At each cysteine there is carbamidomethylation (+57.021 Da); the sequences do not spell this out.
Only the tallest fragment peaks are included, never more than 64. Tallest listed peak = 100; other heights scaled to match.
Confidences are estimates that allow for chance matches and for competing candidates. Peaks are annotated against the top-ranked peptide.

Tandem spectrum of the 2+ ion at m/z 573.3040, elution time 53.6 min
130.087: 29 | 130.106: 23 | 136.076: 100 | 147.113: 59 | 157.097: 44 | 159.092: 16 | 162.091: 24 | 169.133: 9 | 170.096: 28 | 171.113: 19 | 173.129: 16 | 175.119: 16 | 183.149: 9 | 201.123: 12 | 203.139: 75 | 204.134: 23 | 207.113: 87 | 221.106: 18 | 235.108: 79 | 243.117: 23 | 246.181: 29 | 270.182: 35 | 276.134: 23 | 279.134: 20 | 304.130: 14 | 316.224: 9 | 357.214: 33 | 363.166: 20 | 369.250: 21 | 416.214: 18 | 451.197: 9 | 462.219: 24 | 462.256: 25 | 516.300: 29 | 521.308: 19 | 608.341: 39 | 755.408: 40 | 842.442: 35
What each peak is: 147.113 y(1) | 246.181 y(2) | 521.308 y(4) | 608.341 y(5) | 755.408 y(6) | 842.442 y(7) | 157.097 b(2) | 130.087 y(1)-NH3 | 357.214 y(3)-NH3 | 363.166 SFQ internal
Rank 1: GVFSFSFQVK 0.99
Mods: none
Elemental formula: C56H80N12O14
Monoisotopic mass: 1144.5917 Da
Mass error: +1.5 ppm
Matched intensity: 30%
Protein match: Pregnancy zone protein (LOC100061763, F6REX3)
Protein's organism: Equus caballus
Precursor neutral mass: 1144.593 Da
Order not shown by the fragments: G1-V2, F7-Q8

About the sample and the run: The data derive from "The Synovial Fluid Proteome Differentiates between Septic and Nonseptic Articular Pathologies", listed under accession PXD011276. Species sampled: Equus caballus. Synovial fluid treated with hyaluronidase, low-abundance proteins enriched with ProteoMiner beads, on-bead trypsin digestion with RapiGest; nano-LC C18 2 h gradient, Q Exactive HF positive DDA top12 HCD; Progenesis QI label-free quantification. Experimental condition: material: synovial fluid; health: osteochondrosis; extract: ProteoMiner low-abundance protein enrichment, on-bead tryptic digest. Digest: trypsin.